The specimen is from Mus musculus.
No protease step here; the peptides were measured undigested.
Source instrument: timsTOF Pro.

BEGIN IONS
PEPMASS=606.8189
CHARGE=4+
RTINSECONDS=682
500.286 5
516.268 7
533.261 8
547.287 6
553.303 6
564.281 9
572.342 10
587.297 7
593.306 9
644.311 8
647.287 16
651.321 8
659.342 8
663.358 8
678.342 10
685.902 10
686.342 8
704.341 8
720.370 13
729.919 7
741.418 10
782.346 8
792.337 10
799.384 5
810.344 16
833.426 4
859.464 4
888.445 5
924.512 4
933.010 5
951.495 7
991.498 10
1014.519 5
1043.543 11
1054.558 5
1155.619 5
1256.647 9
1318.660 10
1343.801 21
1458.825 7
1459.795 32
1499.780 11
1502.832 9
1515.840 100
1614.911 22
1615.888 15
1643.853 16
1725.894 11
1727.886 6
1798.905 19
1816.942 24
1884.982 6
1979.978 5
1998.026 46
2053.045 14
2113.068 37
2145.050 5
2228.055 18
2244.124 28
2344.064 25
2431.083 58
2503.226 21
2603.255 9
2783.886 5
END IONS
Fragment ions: 1515.840 y14, 1614.911 y15, 1343.801 y12, 647.287 b6, 810.344 b7, 792.337 b7-H2O, 782.346 a7, 1458.825 y13, 729.919 y13^2, 1054.558 y19^2, 933.010 y17^2
Interpretation: MGQKDSYVGDEAQSKRGILTLK
Reliability: high
Modifications: none
Elemental formula: C103H174N30O35S
Calculated mass: 2423.2479 Da
Precursor mass error: -0.6 ppm
Share of listed intensity explained: 25%
Bond coverage: 7 of 21
Precursor neutral mass: 2423.246 Da
Residues the ladder does not order: M1-Q3, K4-D5, E11-K22